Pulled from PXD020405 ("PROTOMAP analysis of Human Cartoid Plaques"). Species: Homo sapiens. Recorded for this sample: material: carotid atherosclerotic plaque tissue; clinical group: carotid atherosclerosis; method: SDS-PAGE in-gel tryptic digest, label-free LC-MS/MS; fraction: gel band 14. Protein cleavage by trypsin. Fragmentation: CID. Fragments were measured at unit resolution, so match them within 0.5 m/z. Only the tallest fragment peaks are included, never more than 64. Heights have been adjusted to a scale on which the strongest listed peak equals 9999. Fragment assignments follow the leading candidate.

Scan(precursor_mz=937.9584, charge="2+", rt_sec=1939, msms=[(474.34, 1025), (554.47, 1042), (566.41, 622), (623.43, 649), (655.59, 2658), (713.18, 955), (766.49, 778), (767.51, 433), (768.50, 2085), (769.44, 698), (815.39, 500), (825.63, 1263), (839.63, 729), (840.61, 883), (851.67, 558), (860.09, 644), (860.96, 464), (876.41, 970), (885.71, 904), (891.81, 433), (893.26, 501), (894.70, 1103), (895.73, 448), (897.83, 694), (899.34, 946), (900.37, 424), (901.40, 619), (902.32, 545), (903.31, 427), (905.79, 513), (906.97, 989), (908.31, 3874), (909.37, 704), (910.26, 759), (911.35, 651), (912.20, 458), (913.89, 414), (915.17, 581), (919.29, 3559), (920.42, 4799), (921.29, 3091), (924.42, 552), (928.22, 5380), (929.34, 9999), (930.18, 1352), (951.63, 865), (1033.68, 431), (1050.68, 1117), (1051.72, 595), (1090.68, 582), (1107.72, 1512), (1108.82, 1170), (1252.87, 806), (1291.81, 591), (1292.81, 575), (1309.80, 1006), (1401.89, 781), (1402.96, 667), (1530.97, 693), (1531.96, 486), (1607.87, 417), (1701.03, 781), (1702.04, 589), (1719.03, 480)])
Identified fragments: 474.34 is y4 | 554.47 is y8++ | 566.41 is b5 | 655.59 is y10++ | 713.18 is y11++ | 766.49 is y6 | 767.51 is y6 M+1 | 768.50 is b7 | 769.44 is b7 M+1 | 924.42 is b8 | 929.34 is precursor-H2O++ | 951.63 is y7 | 1090.68 is y8-NH3 | 1107.72 is y8 | 1108.82 is y8 M+1 | 1291.81 is y10-H2O | 1309.80 is y10 | 1401.89 is b11 | 1402.96 is b11 M+1 | 1607.87 is y13-NH3 | 1701.03 is b14 | 1702.04 is b14 M+1
Best hit: HIAEDSDRK[Carbamidomethyl]YEEVAR - outside chance, 35%; or HIAEDSDRKYE[Carbamidomethyl]EVAR - outside chance, 35%; or another sequence or form - outside chance, 30%
Neutral mass: 1873.902 Da